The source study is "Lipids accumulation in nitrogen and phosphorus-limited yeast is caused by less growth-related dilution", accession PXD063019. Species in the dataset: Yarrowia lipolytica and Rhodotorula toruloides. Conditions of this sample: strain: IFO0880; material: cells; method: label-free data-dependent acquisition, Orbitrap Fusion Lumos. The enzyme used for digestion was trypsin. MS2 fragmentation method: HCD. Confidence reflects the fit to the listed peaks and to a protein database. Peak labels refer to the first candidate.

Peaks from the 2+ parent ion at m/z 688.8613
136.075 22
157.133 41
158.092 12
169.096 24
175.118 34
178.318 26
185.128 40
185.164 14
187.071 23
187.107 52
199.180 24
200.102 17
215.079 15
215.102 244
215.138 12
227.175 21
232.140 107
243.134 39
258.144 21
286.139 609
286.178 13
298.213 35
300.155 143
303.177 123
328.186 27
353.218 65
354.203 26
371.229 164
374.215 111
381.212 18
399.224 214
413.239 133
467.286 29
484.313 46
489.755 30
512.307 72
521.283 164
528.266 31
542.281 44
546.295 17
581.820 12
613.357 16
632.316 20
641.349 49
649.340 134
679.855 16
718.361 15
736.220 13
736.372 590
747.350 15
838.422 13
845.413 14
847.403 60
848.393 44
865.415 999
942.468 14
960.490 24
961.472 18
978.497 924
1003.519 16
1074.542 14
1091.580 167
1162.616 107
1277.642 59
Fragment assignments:
m/z 175.118: y1 +R
m/z 232.140: y2 +G
m/z 303.177: y3 +A
m/z 374.215: y4 +A
m/z 521.283: y5 +F
m/z 649.340: y6 +Q
m/z 736.372: y7 +S
m/z 865.415: y8 +E
m/z 978.497: y9 +L
m/z 489.755: y9^2
m/z 1091.580: y10 +L
m/z 546.295: y10^2
m/z 1162.616: y11 +A
m/z 1277.642: y12 +D
m/z 215.102: b2 +VD
m/z 286.139: b3 +A
m/z 399.224: b4 +L
m/z 512.307: b5 +L
m/z 641.349: b6 +E
m/z 1074.542: b10
m/z 158.092: y1-NH3
m/z 632.316: y6-NH3
m/z 718.361: y7-H2O
m/z 847.403: y8-H2O
m/z 848.393: y8-NH3
m/z 960.490: y9-H2O
m/z 961.472: y9-NH3
m/z 381.212: b4-H2O
m/z 838.422: b8-H2O
m/z 187.107: a2
m/z 258.144: a3
m/z 371.229: a4
m/z 484.313: a5
m/z 613.357: a6
m/z 679.855: parent-H2O^2
m/z 157.133: int AL-CO
m/z 185.128: int AL
m/z 187.071: int DA
m/z 199.180: int LL-CO
m/z 200.102: int AAG
m/z 215.138: int LE-CO
m/z 227.175: int LL
m/z 243.134: int LE
m/z 298.213: int ALL
m/z 300.155: int DAL
m/z 413.239: int DALL
Best hit: VDALLESQFAAGR (prob. 99%)
Chemical formula: C60H97N17O20
Explained intensity: 93%